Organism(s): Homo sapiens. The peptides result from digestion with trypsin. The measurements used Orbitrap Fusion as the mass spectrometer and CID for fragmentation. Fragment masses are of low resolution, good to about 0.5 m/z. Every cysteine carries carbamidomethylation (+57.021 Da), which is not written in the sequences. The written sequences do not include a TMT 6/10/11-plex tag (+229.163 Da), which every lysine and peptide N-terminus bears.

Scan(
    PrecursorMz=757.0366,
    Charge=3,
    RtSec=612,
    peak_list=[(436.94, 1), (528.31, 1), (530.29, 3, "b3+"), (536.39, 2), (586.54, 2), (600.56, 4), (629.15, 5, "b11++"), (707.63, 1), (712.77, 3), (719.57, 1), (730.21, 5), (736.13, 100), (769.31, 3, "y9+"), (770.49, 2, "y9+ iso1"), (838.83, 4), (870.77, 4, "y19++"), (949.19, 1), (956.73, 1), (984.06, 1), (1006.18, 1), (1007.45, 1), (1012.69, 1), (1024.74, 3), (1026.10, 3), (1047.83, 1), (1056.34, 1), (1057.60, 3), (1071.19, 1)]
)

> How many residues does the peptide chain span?
It has 22 residues.

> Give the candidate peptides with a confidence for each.
QGDRGEAGAQGPM(+15.99)GPSGPAGAR
Confidence: 0.99

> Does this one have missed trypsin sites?
1 missed: after R4.

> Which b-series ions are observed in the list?
b3 and b11.

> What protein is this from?
Collagen alpha-1(II) chain (COL2A1, P02458), residues 1085 to 1106.